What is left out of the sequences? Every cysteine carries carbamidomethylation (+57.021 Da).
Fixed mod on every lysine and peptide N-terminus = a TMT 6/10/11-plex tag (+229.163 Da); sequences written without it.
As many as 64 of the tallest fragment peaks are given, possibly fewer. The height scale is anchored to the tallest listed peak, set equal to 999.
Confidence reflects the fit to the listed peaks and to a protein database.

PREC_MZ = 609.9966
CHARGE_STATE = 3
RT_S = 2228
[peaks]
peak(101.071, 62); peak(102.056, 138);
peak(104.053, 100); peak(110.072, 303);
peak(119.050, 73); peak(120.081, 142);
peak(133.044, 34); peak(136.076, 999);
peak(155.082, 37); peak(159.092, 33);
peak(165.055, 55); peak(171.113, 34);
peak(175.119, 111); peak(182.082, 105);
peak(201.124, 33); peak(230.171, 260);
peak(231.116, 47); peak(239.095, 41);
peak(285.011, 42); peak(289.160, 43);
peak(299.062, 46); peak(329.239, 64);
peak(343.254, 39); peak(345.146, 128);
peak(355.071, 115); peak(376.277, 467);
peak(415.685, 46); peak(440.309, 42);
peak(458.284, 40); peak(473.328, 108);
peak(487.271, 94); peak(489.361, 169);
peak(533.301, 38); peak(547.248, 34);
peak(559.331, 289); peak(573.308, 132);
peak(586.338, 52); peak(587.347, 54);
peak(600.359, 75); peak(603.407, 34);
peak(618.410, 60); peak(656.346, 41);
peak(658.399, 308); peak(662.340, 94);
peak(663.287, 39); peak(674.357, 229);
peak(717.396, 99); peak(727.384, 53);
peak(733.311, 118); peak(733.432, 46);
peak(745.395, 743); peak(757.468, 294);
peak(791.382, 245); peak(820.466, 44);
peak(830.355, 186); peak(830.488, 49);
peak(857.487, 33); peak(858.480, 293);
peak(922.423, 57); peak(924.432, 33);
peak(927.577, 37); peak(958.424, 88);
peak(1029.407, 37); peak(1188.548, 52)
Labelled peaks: Imm-E 102.056 | y1 175.119 | whole tag 230.171 | y2 289.160 | b1 343.254 | y7++ 415.685 | y4 547.248 | b3 559.331 | b4 658.399 | y6 733.311 | b5 757.468 | b7 927.577 | y9 958.424
Candidate: LTDVVIGAPGEEENR
Certainty: high, 99%
Share of listed intensity explained: 22%
Cleavages seen: 11 of 14
From protein: Integrin alpha-X (ITGAX, P20702)
Taxon: Homo sapiens
Neutral mass: 1826.968 Da

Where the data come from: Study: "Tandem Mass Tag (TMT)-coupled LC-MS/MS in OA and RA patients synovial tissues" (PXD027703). The sample analysed here came from Homo sapiens. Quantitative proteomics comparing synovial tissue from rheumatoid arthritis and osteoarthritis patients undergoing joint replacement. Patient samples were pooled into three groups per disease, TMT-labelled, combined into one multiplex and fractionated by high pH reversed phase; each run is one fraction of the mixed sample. Conditions of this sample: run type: fraction series; material: synovial tissue; mixed groups: rheumatoid arthritis pools and osteoarthritis pools; extract: high pH reversed-phase peptide fraction. The protease used was trypsin. Fragmentation was carried out by HCD, with Q Exactive as the instrument.